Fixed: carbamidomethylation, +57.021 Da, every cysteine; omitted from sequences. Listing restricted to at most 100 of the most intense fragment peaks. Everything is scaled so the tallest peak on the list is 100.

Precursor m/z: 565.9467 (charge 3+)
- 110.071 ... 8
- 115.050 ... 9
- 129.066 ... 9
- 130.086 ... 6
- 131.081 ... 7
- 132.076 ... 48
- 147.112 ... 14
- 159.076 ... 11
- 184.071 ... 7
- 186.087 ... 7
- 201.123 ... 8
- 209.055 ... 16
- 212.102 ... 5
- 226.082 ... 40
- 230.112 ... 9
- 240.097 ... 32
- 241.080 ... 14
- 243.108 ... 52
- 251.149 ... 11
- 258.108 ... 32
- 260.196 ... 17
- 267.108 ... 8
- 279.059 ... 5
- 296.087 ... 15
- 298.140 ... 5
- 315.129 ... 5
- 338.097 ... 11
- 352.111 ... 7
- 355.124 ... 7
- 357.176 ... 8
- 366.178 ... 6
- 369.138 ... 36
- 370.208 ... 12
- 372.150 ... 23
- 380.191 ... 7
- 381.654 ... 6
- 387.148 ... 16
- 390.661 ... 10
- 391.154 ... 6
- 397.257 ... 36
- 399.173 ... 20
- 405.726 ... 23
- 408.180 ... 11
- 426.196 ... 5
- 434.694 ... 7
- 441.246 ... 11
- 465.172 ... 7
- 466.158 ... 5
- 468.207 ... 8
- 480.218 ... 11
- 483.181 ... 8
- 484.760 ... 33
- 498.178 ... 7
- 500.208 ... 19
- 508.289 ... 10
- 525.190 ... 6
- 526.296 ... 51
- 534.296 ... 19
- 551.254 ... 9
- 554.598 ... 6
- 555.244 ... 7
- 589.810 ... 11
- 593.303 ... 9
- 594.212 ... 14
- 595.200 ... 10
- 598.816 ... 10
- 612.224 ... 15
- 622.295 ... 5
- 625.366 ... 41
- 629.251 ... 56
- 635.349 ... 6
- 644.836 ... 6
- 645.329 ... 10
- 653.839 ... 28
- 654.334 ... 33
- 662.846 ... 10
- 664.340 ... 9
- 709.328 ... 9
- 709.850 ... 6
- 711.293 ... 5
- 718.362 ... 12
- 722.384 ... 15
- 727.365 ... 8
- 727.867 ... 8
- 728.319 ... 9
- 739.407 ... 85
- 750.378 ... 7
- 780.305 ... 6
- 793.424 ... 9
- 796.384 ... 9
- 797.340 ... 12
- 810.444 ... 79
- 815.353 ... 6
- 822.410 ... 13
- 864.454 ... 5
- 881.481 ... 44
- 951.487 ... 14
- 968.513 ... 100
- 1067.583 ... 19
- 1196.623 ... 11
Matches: {"NQEQEVSAANVEHLK": 0.99}
Calculated mass: 1694.8224 Da | Explained intensity: 76% | Neutral mass: 1694.818 Da | Order taken from the database: N1-Q2
Fragment matches: 968.513 = y9 | 739.407 = y6 | 810.444 = y7 | 629.251 = b5 | 243.108 = b2 | 526.296 = y4 | 881.481 = y8 | 625.366 = y5 | 226.082 = b2-NH3 | 397.257 = y3 | 369.138 = internal-EQE-H2O | 484.760 = y9 2+ | 654.334 = y12-NH3 2+ | 240.097 = internal-QE-H2O | 258.108 = internal-QE | 653.839 = y12-H2O 2+ | 372.150 = b3 | 405.726 = y7 2+ | 534.296 = y10 2+ | 500.208 = b4 | 1067.583 = y10 | 260.196 = y2 | 387.148 = internal-EQE | 722.384 = y6-NH3 | 612.224 = b5-NH3 | 951.487 = y9-NH3 | 147.112 = y1 | 718.362 = y13-H2O 2+ | 370.208 = y6 2+ | 797.340 = b7-H2O | 1196.623 = y11 | 251.149 = internal-HL | 441.246 = y8 2+ | 480.218 = internal-NVEH | 159.076 = internal-SA | 589.810 = y11-H2O 2+ | 662.846 = y12 2+ | 508.289 = y4-H2O | 598.816 = y11 2+ | 793.424 = y7-NH3 | 230.112 = internal-SAA | 728.319 = b6 | 110.071 = immonium H | 357.176 = internal-QEV | 727.867 = y13 2+ isotope | 727.365 = y13 2+ | 483.181 = b4-NH3 | 267.108 = internal-EH | 131.081 = internal-SA-CO | 380.191 = internal-EHL | 355.124 = b3-NH3 | 186.087 = internal-AN | 815.353 = b7 | 366.178 = internal-VEH | 130.086 = y1-NH3 | 864.454 = y8-NH3 | 212.102 = internal-SAA-H2O | 711.293 = b6-NH3

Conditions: Sample details: run type: standard. Spectra were acquired by HCD fragmentation. No biological sample was used; the peptides were synthesised.